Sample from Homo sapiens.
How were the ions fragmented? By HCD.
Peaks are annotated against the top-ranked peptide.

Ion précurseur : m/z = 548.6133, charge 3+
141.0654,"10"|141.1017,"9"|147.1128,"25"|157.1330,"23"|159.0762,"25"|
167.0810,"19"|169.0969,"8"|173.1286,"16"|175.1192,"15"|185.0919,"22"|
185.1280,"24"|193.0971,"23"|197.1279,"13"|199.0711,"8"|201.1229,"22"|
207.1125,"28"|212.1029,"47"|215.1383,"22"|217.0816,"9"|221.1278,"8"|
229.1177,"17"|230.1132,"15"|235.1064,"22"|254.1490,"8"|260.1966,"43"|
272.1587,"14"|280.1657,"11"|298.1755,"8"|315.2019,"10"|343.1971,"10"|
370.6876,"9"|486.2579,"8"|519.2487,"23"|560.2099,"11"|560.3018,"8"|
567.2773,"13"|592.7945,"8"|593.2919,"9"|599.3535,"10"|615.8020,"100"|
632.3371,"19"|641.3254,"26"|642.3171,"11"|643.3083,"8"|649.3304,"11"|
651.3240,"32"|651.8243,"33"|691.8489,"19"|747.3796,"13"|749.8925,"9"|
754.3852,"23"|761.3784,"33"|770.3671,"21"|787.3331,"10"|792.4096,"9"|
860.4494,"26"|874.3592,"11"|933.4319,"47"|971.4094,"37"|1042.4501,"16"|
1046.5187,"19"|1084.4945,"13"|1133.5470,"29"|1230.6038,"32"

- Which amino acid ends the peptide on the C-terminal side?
  Lysine, symbol K.

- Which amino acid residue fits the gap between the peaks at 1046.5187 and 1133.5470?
  The peaks are 87.0283 apart, matching serine (S) with residue mass 87.0320.

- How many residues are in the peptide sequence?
  Length: 15 residues.

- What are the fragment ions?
  147.11 = y1 | 260.20 = y2 | 641.33 = y5 | 770.37 = y6 | 933.43 = y7 | 1046.52 = y8 | 1133.55 = y9 | 567.28 = y9(2+) | 1230.60 = y10 | 615.80 = y10(2+) | 651.32 = y11(2+) | 159.08 = b2 | 230.11 = b3 | 343.20 = b4 | 486.26 = y4-H2O | 642.32 = y11-H2O(2+) | 141.07 = b2-H2O | 212.10 = b3-H2O | 315.20 = a4 | 141.10 = int AP-CO | 157.13 = int AL-CO | 167.08 = int PS-H2O | 169.10 = int AP | 173.13 = int SI-CO | 185.09 = int PS | 185.13 = int AL | 201.12 = int SI | 229.12 = int DI | 254.15 = int SAL-H2O | 272.16 = int SAL | 280.17 = int PSI-H2O | 298.18 = int PSI | 651.82 = y11(2+) iso1

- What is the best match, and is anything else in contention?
  ASALAPSIYEHEDIK
Confidence in the match: very high, 99%
Alternatives: none found

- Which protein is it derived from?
  DNA replication licensing factor MCM4 (MCM4, P33991), residues 463 to 477.

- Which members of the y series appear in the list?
  y1, y2, y5, y6, y7, y8, y9, y10 and y11.